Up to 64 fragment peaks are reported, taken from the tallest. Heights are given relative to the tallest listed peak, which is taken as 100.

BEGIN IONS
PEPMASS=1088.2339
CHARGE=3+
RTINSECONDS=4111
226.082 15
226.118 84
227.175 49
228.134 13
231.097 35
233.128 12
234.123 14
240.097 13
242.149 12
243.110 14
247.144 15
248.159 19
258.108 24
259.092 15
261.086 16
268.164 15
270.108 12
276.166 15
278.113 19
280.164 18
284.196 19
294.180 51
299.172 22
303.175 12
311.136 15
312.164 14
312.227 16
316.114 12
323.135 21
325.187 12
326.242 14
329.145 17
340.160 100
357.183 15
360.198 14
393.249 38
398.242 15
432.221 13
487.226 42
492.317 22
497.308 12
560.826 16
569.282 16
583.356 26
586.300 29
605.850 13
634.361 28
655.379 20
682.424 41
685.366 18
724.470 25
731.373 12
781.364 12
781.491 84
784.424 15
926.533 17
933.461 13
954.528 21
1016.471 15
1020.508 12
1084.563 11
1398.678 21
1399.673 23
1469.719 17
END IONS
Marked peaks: 294.180 (y2); 393.249 (y3); 492.317 (y4); 655.379 (y5); 784.424 (y6); 954.528 (y8); 1398.678 (y12); 1469.719 (y13); 583.356 (b5); 682.424 (b6); 781.491 (b7); 560.826 (b10++); 634.361 (b11++); 226.118 (b2-NH3); 240.097 (internal-AGE-H2O); 258.108 (internal-AGE); 299.172 (internal-GQL); 311.136 (internal-AEQ-H2O); 312.227 (internal-LVV); 316.114 (internal-GEE); 325.187 (internal-VPQ); 329.145 (internal-AEQ); 340.160 (internal-PQN); 398.242 (internal-GQLV); 487.226 (internal-PQNF); 586.300 (internal-PQNFV); 685.366 (internal-PQNFVV); 1399.673 (y12 13C)
Top hit: K[Carbamidomethyl]GQLVVVPQNFVVAEQAGEEEGLEYVVFK (speculative); else [Carbamidomethyl]-KGQLVVVPQNFVVAEQAGEEEGLEYVVFK (speculative)
Same sequence; the site is what is uncertain.
Neutral mass: 3261.680 Da

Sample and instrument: The digestion used trypsin. Peptide fragmentation: HCD.